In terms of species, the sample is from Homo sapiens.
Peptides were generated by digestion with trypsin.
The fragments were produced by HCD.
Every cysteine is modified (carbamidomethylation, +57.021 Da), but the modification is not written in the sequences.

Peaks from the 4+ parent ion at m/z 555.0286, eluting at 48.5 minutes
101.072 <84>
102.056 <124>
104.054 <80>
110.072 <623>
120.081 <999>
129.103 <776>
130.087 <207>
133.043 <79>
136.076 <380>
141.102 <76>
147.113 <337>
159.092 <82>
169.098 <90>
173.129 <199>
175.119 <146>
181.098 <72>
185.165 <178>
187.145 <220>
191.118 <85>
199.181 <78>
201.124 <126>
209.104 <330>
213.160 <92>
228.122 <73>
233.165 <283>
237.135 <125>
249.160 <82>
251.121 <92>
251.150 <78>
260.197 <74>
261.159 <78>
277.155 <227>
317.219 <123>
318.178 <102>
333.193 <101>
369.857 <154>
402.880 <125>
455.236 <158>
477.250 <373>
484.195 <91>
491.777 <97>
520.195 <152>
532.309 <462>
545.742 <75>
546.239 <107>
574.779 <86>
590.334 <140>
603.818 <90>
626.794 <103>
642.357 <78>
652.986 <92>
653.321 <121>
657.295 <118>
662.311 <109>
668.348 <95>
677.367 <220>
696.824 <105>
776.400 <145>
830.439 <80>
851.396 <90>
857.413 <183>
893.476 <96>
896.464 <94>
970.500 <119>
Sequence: FLKQDTYDVHLSLSDHGNK - secure
PTMs: none
Protein: Cadherin-3 (CDH3, P22223)
Location: 609-627
Assignments:
- 147.113: y1
- 318.178: y3
- 455.236: y4
- 228.122: y4(2+)
- 657.295: y6
- 857.413: y8
- 970.500: y9
- 369.857: y10(3+)
- 603.818: y11(2+)
- 402.880: y11(3+)
- 261.159: b2
- 652.986: b17(3+)
- 129.103: y1-18
- 130.087: y1-17
- 233.165: a2
- 101.072: immonium Q
- 110.072: immonium H
- 120.081: immonium F
- 136.076: immonium Y
- 653.321: b17(3+) iso1